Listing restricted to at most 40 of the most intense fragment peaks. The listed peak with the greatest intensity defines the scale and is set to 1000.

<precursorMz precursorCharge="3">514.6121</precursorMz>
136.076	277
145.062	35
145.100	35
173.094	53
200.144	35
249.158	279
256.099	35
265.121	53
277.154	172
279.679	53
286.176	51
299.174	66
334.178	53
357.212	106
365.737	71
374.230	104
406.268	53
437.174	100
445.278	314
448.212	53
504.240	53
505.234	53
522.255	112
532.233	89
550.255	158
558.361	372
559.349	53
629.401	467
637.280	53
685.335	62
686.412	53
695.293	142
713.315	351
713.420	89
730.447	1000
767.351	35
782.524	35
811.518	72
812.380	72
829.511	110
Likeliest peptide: YLGSEYVTAIANLK (confidence 99%)
Modifications: none
Matched intensity: 83%
Cleavages seen: 8 of 13
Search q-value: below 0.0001
Order taken from the database: Y1-L2, S4-E5, A11-K14
Ion assignments: 136.076: immonium Y, 145.062: internal-GS, 173.094: internal-TA, 249.158: a2, 277.154: b2, 279.679: y5^2, 286.176: internal-TAI, 299.174: internal-IAN, 334.178: b3, 357.212: y3-17, 445.278: y4, 522.255: a5, 532.233: b5-18, 550.255: b5, 558.361: y5, 629.401: y6, 695.293: b6-18, 713.315: b6, 713.420: y7-17, 730.447: y7, 811.518: y8-18, 812.380: b7, 829.511: y8

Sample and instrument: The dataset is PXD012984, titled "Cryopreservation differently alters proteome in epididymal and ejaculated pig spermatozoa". Organism(s): Sus scrofa domesticus. Sample details: material: spermatozoa. Digestion of the proteins employed trypsin. The mass spectrometer used for acquisition was TripleTOF 5600.